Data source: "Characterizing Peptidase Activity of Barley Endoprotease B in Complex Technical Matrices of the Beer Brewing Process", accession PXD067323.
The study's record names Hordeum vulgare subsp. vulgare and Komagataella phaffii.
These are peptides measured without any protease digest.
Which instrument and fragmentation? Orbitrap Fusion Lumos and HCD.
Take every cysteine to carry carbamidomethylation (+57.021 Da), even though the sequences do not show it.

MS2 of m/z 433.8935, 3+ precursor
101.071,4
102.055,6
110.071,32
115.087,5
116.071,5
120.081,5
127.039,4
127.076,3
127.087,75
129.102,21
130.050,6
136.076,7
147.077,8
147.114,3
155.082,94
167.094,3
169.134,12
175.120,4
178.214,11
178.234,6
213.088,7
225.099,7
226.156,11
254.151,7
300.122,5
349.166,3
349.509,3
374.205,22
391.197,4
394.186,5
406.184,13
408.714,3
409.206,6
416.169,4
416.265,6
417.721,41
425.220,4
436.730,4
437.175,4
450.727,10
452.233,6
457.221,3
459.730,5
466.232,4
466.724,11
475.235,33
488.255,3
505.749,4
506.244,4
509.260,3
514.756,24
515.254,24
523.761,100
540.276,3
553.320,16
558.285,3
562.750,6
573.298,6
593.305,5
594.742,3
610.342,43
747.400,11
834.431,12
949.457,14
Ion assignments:
- 523.761: y9(2+)
- 155.082: b2
- 127.087: a2
- 610.342: y5
- 417.721: y7(2+)
- 475.235: y8(2+)
- 110.071: Imm-H
- 515.254: y9-NH3(2+)
- 514.756: y9-H2O(2+)
- 374.205: y6(2+)
- 553.320: y4
- 949.457: y8
- 834.431: y7
- 466.724: y8-NH3(2+)
- 747.400: y6
- 226.156: a3
- 147.077: y1
- 213.088: int PD
- 225.099: int SH
- 254.151: b3
- 573.298: y10(2+)
- 416.265: y3
- 409.206: y7-NH3(2+)
- 130.050: y1-NH3
- 300.122: int PDS
- 101.071: Imm-Q
- 466.232: b5
- 349.509: y9(3+)
- 408.714: y7-H2O(2+)
Leading candidate: GPVPDSHGHRIQ
Confidence in the match: very likely, 90%
Mods: none
Chemical formula: C55H86N20O17
Precursor mass error: +8.2 ppm
Residues whose order the peaks leave open: G1-P2, R10-I11